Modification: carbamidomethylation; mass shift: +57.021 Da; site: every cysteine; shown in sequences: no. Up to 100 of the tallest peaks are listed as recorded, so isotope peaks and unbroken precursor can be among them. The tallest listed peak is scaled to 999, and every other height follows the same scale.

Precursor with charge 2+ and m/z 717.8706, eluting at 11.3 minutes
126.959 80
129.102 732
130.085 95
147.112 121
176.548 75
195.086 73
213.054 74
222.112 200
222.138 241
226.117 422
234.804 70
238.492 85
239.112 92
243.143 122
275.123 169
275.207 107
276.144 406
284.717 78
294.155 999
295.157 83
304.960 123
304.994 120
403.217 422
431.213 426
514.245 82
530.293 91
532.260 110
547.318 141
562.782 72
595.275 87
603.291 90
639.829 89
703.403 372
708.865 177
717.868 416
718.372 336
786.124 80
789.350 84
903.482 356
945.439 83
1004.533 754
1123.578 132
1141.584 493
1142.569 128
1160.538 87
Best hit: VGHHTAEGVGTNKK
Estimated confidence: secure, 99%
Not ruled out: none found
Modifications: none
Elemental formula: C60H99N21O20
Theoretical neutral mass: 1433.7375 Da
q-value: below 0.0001
From protein: Double-stranded RNA-binding protein Staufen homolog 1 (Stau1, Q9Z108)
Location: 235-248
Measured neutral mass: 1433.727 Da
Assigned peaks:
129.102,a(2)+
130.085,y(1)-NH3+
147.112,y(1)+
195.086,int GH
239.112,int HT
243.143,int NK
275.123,int HH
275.207,y(2)+
276.144,b(3)-H2O+
294.155,b(3)+
295.157,b(3)+ 13C
403.217,a(4)+
431.213,b(4)+
514.245,b(5)-H2O+
530.293,y(5)-NH3+
532.260,b(5)+
547.318,y(5)+
562.782,y(11)-NH3++
603.291,b(6)+
639.829,y(12)++
703.403,y(7)+
708.865,parent-H2O++
717.868,parent++
718.372,parent++ 13C
903.482,y(9)+
945.439,b(10)+
1004.533,y(10)+
1123.578,y(11)-H2O+
1141.584,y(11)+
1160.538,b(12)+

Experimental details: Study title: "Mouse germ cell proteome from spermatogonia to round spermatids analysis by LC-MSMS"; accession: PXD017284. The biological source of the sample is Mus musculus. Sample details: material: male germ cells; fraction: fraction 1. Digestion enzyme: trypsin. Fragmentation by HCD; spectra measured on Q Exactive HF.